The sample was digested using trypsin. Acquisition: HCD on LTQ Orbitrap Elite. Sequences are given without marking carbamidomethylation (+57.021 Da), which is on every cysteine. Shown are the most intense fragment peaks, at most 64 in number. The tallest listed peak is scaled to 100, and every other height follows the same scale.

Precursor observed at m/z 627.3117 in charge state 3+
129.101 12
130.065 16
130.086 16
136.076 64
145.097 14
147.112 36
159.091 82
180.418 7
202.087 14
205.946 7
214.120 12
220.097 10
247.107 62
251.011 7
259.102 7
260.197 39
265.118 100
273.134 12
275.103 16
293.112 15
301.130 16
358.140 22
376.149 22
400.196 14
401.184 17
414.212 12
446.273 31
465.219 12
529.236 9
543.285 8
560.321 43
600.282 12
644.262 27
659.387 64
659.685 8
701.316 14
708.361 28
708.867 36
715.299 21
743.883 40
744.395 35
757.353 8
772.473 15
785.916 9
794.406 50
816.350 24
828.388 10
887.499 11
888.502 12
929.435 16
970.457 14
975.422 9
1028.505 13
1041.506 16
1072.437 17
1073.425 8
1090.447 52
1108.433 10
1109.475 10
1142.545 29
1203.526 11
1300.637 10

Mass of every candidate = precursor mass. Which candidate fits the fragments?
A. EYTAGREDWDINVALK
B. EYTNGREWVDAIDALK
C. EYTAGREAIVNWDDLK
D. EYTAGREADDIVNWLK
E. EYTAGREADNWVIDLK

D
Matched b and y ions per candidate: 6 for A, 5 for B, 6 for C, 12 for D and 7 for E.

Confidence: 99%
Peak identities: 147.11 = y1, 260.20 = y2, 446.27 = y3, 560.32 = y4, 659.39 = y5, 772.47 = y6, 887.50 = y7, 708.36 = y12^2, 743.88 = y13^2, 794.41 = y14^2, 293.11 = b2, 1108.43 = b10, 129.10 = y1-H2O, 130.09 = y1-NH3, 543.29 = y4-NH3, 275.10 = b2-H2O, 376.15 = b3-H2O, 975.42 = b9-H2O, 1090.45 = b10-H2O, 1203.53 = b11-H2O, 265.12 = a2, 273.13 = int NW-CO, 301.13 = int NW, 400.20 = int VNW, 414.21 = int NWL, 136.08 = imm Y, 159.09 = imm W, 708.87 = y12^2 isotope, 888.50 = y7 isotope